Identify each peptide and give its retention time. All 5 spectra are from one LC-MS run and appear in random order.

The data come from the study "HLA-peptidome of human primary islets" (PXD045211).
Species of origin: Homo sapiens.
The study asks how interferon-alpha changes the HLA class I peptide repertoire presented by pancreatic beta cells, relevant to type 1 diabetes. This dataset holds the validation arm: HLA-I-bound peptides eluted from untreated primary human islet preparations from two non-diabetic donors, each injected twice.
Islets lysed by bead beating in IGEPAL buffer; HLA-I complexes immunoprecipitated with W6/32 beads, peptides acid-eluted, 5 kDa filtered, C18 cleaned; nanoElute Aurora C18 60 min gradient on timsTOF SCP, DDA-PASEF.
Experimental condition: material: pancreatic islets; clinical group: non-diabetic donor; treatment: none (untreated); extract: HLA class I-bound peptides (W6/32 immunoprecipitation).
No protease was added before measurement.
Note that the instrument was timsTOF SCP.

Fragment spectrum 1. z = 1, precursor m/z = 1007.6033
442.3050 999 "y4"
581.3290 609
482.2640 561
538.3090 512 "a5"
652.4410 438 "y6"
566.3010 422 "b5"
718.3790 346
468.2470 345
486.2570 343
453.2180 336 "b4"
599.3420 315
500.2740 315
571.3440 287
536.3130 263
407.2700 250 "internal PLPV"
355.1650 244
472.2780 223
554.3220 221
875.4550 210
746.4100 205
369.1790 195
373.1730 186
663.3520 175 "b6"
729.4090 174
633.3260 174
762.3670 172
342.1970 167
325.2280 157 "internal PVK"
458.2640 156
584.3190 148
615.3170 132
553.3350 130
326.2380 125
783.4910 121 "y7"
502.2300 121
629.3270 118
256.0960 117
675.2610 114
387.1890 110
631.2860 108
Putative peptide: (pyro)-QLMPLPVKV
Confidence in the match: very strong, 99%
RT: 69.6 min

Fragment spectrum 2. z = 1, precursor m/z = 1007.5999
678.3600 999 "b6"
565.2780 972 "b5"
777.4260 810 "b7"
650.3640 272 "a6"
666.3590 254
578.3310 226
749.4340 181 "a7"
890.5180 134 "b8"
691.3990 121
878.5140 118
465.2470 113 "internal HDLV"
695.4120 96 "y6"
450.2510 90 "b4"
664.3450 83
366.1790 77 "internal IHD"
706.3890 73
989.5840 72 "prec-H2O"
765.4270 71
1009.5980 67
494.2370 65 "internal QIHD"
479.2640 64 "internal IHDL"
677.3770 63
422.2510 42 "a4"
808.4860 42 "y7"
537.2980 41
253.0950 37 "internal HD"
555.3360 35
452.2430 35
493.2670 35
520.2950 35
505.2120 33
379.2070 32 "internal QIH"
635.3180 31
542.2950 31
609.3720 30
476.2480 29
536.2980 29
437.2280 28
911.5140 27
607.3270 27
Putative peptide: AQIHDLVLV
Confidence in the match: very strong, 99%
RT: 47.9 min

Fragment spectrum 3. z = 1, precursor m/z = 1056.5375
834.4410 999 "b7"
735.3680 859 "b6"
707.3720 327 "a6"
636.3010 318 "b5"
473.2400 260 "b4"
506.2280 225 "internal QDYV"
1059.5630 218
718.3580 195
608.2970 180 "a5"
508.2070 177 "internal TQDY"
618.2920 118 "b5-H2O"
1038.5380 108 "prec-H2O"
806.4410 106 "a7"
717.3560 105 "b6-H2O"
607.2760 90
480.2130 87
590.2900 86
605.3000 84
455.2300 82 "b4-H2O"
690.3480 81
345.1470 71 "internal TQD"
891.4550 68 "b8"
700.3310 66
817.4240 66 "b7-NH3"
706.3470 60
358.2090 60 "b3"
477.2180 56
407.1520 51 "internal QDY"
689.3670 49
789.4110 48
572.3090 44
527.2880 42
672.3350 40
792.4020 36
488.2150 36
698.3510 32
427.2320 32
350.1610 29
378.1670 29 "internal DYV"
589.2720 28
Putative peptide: KTQDYVVGF
Confidence in the match: very strong, 99%
RT: 39.4 min

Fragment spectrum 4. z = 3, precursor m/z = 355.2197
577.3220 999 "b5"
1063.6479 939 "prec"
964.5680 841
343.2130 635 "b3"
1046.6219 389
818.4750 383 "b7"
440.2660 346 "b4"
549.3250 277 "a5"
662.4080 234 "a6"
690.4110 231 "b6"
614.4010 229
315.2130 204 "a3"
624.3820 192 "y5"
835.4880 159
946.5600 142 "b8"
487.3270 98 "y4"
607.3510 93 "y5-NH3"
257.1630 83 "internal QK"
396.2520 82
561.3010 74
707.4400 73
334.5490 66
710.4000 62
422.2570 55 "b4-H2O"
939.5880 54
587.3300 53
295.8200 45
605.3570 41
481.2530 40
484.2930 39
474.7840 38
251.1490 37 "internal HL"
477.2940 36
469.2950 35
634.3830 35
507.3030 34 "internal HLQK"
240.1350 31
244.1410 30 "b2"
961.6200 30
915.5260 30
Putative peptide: RSVPHLQKV
Confidence in the match: very strong, 99%
RT: 11.3 min

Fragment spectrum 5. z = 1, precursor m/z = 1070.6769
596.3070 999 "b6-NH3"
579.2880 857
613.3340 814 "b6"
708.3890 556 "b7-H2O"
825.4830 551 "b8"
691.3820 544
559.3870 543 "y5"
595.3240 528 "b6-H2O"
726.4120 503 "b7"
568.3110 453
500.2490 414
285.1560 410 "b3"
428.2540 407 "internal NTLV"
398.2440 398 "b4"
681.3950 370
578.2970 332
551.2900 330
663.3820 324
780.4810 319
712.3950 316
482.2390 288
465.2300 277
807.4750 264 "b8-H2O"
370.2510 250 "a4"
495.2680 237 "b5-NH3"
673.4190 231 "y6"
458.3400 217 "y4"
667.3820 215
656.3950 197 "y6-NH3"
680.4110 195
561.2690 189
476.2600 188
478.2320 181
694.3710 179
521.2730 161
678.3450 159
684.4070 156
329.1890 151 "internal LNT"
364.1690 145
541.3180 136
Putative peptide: IGNLNTLVVK
Confidence in the match: very strong, 99%
RT: 38.8 min